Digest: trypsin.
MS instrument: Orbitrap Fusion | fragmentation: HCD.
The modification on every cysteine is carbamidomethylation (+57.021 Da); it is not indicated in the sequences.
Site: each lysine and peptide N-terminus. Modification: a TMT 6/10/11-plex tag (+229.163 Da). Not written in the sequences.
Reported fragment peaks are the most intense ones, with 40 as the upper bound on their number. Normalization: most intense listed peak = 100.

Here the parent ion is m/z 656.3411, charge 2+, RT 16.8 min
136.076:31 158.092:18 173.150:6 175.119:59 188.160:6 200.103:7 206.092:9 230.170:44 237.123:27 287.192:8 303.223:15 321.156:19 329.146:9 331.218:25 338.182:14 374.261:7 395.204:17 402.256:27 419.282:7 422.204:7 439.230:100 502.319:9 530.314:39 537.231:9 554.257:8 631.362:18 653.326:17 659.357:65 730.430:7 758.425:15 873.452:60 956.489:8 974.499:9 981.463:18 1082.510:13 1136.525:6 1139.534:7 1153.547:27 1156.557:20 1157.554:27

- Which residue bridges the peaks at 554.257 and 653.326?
  A difference of 99.069 is observed; it matches valine (V), residue mass 99.068.

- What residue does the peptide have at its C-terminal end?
  R, arginine.

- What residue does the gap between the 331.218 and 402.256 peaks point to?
  The spacing comes out at 71.038. That corresponds to alanine (A), residue mass 71.037.

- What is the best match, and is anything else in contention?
  1. TAQEVDTYR, probability 99%

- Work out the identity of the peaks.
  175.119: y1, 338.182: y2, 439.230: y3, 554.257: y4, 653.326: y5, 981.463: y8, 331.218: b1, 402.256: b2, 530.314: b3, 659.357: b4, 758.425: b5, 873.452: b6, 974.499: b7, 158.092: y1-NH3, 321.156: y2-NH3, 422.204: y3-NH3, 537.231: y4-NH3, 956.489: b7-H2O, 303.223: a1, 374.261: a2, 502.319: a3, 631.362: a4, 730.430: a5, 200.103: internal AQ, 329.146: internal AQE, 136.076: imm(Y), 230.170: whole tag